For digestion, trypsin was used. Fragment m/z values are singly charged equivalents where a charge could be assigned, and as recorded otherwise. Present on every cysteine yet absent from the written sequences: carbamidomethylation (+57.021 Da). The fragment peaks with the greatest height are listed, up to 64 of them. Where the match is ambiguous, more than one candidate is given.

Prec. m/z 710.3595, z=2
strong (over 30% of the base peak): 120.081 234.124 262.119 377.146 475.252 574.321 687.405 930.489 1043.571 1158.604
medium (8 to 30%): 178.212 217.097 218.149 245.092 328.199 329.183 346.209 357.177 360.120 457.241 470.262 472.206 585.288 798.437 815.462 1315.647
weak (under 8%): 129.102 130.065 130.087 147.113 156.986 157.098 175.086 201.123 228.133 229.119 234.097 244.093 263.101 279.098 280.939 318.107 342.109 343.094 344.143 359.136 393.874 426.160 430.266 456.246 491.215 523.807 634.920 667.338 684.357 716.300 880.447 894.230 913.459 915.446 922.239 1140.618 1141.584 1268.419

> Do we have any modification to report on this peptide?
No, nothing to report.

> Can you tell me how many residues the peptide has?
Number of residues: 12.

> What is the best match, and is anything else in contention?
NFDLDQLVEQAK
ID confidence: high, 99%
Other contenders: none

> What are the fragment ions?
120.081: F immonium | 129.102: y1-H2O | 130.087: y1-NH3 | 147.113: y1 | 201.123: y2-NH3 | 218.149: y2 | 229.119: internal DL | 234.124: a2 | 244.093: internal DQ | 245.092: b2-NH3 | 262.119: b2 | 263.101: internal FD | 328.199: y3-H2O | 329.183: y3-NH3 | 344.143: internal DLD | 346.209: y3 | 357.177: internal LDQ | 359.136: b3-H2O | 360.120: b3-NH3 | 377.146: b3 | 456.246: internal DQLV | 457.241: y4-H2O | 470.262: internal LDQL | 472.206: internal DLDQ | 475.252: y4 | 491.215: internal FDLD | 574.321: y5 | 687.405: y6 | 798.437: y7-NH3 | 815.462: y7 | 913.459: y8-NH3 | 930.489: y8 | 1043.571: y9 | 1141.584: y10-NH3 | 1158.604: y10

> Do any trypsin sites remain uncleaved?
Count: 0.

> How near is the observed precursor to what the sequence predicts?
The deviation from the calculated m/z of 710.3594 is +0.2 ppm.

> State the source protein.
Gastrulation defective protein 1 homolog isoform X1 (LOC113494463, A0A7E5VJV0, Trichoplusia ni), residues 88 to 99.